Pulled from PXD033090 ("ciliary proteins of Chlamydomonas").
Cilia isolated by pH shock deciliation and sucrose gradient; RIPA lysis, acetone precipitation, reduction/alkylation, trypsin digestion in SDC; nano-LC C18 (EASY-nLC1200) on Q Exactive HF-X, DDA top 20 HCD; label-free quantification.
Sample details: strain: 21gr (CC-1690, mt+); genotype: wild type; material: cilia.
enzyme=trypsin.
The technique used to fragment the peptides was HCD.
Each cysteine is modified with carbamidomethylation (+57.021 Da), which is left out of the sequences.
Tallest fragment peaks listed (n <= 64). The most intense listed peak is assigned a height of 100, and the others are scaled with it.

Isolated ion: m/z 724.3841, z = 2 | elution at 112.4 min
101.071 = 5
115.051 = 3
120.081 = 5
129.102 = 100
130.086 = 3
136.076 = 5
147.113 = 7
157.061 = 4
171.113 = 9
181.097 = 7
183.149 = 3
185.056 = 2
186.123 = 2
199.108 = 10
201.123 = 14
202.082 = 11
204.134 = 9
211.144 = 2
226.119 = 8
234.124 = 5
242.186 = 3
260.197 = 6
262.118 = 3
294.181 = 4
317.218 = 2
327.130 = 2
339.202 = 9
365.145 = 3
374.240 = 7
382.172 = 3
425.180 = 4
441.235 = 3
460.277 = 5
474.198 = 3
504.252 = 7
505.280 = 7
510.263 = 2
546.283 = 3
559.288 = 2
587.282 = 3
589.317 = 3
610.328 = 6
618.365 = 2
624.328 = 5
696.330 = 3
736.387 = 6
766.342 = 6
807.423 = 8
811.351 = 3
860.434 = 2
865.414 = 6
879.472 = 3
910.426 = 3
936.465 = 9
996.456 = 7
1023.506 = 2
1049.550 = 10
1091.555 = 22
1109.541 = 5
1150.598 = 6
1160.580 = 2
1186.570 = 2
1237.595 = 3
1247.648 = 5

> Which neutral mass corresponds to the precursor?
The value is 1446.754 Da, the product of (m/z − 1.00728) and 2.

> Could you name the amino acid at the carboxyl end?
Lysine, i.e. K.

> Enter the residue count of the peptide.
The peptide is 13 residues long.

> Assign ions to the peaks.
120.08 [immonium F], 129.10 [y1-18], 130.09 [y1-17], 147.11 [y1], 186.12 [y2-18], 201.12 [a2], 204.13 [y2], 317.22 [y3], 327.13 [internal-PDN], 339.20 [b3-18], 374.24 [y4], 474.20 [internal-PDNF], 505.28 [y5], 546.28 [y10^2], 587.28 [internal-PDNFL], 610.33 [y11^2], 618.37 [y6], 879.47 [y8], 1091.56 [y10]

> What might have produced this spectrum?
{"DIKPDNFLMGLGK": "99%"}
Probable second peptide in the scan: SNPTLEAFEAELK (2+, m/z 724.87): 202.08 [b2], 260.20 [y2], 460.28 [y4], 589.32 [y5], 736.39 [y6], 807.42 [y7], 936.47 [y8], 1049.55 [y9], 1150.60 [y10], 1247.65 [y11]